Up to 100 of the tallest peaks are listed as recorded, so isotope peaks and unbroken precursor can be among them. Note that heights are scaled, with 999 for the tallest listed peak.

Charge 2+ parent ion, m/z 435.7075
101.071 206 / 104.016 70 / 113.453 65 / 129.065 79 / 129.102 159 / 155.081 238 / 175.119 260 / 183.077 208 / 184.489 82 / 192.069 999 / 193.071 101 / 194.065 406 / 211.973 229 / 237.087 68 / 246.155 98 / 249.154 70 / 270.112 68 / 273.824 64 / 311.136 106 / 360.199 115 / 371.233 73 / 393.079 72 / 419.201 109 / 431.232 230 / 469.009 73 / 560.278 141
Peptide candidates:
1. (pyro)-QAQEANAR (confident, 99%)
Molecular formula: C34H55N13O14; Theoretical neutral mass: 869.3991 Da; Precursor mass error: +1.5 ppm; Bonds covered: 6 of 7; Protein's organism: Bacillus subtilis; Measured neutral mass: 869.400 Da; Order not fixed by the main ion series: Q1-A2
Ion assignments:
mz,ion
175.119,y1
246.155,y2
360.199,y3
431.232,y4
560.278,y5
183.077,b2
311.136,b3
155.081,a2
101.071,Imm-Q

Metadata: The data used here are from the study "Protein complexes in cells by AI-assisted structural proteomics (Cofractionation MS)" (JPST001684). Derived from Bacillus subtilis subsp. subtilis str. 168. Conditions of this sample: strain: 168. Digested with trypsin. The mass spectrometer used for acquisition was Q Exactive.